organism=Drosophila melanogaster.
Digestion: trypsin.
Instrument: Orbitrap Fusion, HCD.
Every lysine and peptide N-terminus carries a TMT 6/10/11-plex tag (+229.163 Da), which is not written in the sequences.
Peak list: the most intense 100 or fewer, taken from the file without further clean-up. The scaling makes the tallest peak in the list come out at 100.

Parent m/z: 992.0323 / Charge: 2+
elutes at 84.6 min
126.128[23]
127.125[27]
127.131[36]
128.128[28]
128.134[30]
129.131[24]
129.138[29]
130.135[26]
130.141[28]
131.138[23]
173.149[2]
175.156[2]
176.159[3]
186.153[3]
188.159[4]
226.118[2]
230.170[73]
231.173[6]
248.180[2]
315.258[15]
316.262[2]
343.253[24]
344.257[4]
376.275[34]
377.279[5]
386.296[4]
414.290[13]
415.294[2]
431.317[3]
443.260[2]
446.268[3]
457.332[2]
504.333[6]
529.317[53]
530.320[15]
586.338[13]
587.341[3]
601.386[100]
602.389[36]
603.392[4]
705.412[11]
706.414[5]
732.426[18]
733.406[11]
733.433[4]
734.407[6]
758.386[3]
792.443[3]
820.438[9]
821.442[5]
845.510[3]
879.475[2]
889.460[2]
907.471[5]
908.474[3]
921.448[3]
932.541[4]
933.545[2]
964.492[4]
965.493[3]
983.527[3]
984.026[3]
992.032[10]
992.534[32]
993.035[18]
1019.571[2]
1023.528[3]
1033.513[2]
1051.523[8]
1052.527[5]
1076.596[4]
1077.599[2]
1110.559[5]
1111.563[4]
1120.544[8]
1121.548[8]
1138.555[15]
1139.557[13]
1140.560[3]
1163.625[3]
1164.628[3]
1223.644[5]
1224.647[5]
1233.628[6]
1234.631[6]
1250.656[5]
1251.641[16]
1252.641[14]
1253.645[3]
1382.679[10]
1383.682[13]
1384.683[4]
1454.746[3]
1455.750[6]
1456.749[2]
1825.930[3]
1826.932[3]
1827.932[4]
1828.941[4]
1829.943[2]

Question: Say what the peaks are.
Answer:
m/z 601.386: y3
m/z 230.170: intact tag
m/z 529.317: b3
m/z 602.389: y3 isotope
m/z 127.131: reporter
m/z 376.275: y1
m/z 128.134: reporter
m/z 129.138: reporter
m/z 128.128: reporter
m/z 130.141: reporter
m/z 127.125: reporter
m/z 130.135: reporter
m/z 343.253: b1
m/z 129.131: reporter
m/z 131.138: reporter
m/z 126.128: reporter
m/z 732.426: y4
m/z 1251.641: b11
m/z 315.258: a1
m/z 1138.555: b10
m/z 530.320: b3 isotope
m/z 1252.641: b11 isotope
m/z 1139.557: b10 isotope
m/z 414.290: b2
m/z 1383.682: b12 isotope
m/z 586.338: b4
m/z 733.406: b5
m/z 705.412: a5
m/z 1382.679: b12
m/z 992.032: precursor++
m/z 820.438: b6
m/z 1121.548: b10-H2O isotope
m/z 1120.544: b10-H2O
m/z 1051.523: b9
m/z 1233.628: b11-H2O
m/z 734.407: b5 isotope
m/z 1234.631: b11-H2O isotope
m/z 1455.750: y12 isotope
m/z 504.333: y2
m/z 231.173: intact tag isotope
m/z 1224.647: a11 isotope
m/z 377.279: y1 isotope
m/z 1110.559: a10
m/z 1052.527: b9 isotope
m/z 1223.644: a11
m/z 907.471: b7
m/z 706.414: a5 isotope
m/z 1250.656: y10
m/z 821.442: b6 isotope
m/z 964.492: b8
m/z 1384.683: b12 2nd isotope
m/z 344.257: b1 isotope
m/z 733.433: y4 isotope
m/z 1111.563: a10 isotope
m/z 932.541: y6
m/z 386.296: a2
m/z 1076.596: y8
m/z 603.392: y3 2nd isotope
m/z 1253.645: b11 2nd isotope
m/z 1454.746: y12
m/z 845.510: y5
m/z 983.527: precursor-NH3++
m/z 587.341: b4 isotope
m/z 1140.560: b10 2nd isotope
m/z 965.493: b8 isotope
m/z 1163.625: y9
m/z 792.443: a6
m/z 1023.528: a9
m/z 908.474: b7 isotope
m/z 984.026: precursor-NH3++ isotope
m/z 1164.628: y9 isotope
m/z 415.294: b2 isotope
m/z 1077.599: y8 isotope
m/z 226.118: internal PQ
m/z 933.545: y6 isotope
m/z 1033.513: b9-H2O
m/z 879.475: a7
m/z 889.460: b7-H2O
m/z 1019.571: y7
m/z 1456.749: y12 2nd isotope
m/z 316.262: a1 isotope

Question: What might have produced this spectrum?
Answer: LADGFSSGSSLMPQK
Chance of being right: 99%
Also possible: none

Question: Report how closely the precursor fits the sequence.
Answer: The expected m/z is 992.0347, making the error -2.4 ppm.

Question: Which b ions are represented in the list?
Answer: b1, b2, b3, b4, b5, b6, b7, b8, b9, b10, b11 and b12.